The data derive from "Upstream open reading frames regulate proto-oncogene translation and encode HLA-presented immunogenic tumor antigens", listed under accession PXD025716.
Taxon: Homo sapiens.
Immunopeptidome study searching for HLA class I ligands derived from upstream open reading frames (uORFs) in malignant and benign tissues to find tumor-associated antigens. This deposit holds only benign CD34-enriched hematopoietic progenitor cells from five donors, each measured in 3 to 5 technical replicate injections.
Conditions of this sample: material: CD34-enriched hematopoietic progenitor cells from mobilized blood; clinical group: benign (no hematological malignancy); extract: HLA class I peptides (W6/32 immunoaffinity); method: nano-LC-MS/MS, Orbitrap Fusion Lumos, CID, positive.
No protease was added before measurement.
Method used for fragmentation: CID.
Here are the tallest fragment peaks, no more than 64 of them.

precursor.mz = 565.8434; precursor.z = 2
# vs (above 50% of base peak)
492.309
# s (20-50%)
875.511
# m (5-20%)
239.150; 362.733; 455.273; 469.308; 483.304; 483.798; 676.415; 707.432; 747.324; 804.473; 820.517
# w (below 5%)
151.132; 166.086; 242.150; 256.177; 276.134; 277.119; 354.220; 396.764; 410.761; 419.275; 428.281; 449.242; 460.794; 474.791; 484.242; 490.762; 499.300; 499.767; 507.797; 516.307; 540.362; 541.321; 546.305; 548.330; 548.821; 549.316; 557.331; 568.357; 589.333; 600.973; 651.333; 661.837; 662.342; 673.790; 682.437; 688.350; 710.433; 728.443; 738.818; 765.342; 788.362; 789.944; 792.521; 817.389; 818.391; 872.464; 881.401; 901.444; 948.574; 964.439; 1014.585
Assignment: VRAQIRLQF, probability 0.99
Chemical formula: C51H87N17O12
Monoisotopic mass: 1129.6720 Da
Error: +0.2 ppm
Share of listed intensity explained: 43%
Backbone bonds with an ion: 8 of 8
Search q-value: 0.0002
Protein match: DNA repair protein RAD50 (RAD50, Q92878)
Taxon: Homo sapiens
Observed mass: 1129.672 Da
Residues the ladder does not order: none
Labelled peaks: 166.086: y1, 239.150: b2-NH3, 242.150: internal-QI, 256.177: b2, 276.134: y2-H2O, 277.119: y2-NH3, 354.220: b6-NH3++, 362.733: b6++, 410.761: b7-NH3++, 419.275: b7++, 455.273: b4, 474.791: b8-NH3++, 483.304: b8++, 507.797: y8-NH3++, 516.307: y8++, 540.362: a5, 546.305: y4-NH3, 557.331: p-NH3++, 568.357: b5, 676.415: y5, 707.432: b6-NH3, 804.473: y6, 820.517: b7-NH3, 875.511: y7, 948.574: b8-NH3, 1014.585: y8-NH3